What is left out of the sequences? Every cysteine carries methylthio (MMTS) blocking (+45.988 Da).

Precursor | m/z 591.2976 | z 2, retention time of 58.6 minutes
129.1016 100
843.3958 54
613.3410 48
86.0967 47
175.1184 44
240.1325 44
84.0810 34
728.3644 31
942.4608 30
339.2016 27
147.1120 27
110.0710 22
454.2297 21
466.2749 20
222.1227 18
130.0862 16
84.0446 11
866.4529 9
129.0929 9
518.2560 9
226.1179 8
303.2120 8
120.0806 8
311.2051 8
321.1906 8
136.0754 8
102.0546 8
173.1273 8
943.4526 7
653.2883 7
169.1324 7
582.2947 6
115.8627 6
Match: [Gln->pyro-Glu]-QKVDDFYKR - highly likely
Modified residues: cyclisation to pyroglutamate on the N-terminus
Molecular formula: C54H80N14O16
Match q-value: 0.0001
From protein: Low-affinity phosphate transporter PHO90 (PHO90, P39535)
Position in protein: 148-156
Protein's organism: Saccharomyces cerevisiae
Measured neutral mass: 1180.581 Da
Fragment ions:
| m/z | ion |
|---|---|
| 84.0446 | a1 |
| 84.0810 | K-NH3 immonium |
| 120.0806 | F immonium |
| 136.0754 | Y immonium |
| 175.1184 | y1 |
| 222.1227 | b2-H2O |
| 240.1325 | b2 |
| 303.2120 | y2 |
| 311.2051 | a3 |
| 321.1906 | b3-H2O |
| 339.2016 | b3 |
| 454.2297 | b4 |
| 466.2749 | y3 |
| 582.2947 | prec-H2O^2 |
| 613.3410 | y4 |
| 728.3644 | y5 |
| 843.3958 | y6 |
| 942.4608 | y7 |

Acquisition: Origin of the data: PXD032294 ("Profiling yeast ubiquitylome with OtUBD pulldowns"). Derived from Saccharomyces cerevisiae. Protein cleavage by trypsin. Instrument: Q Exactive.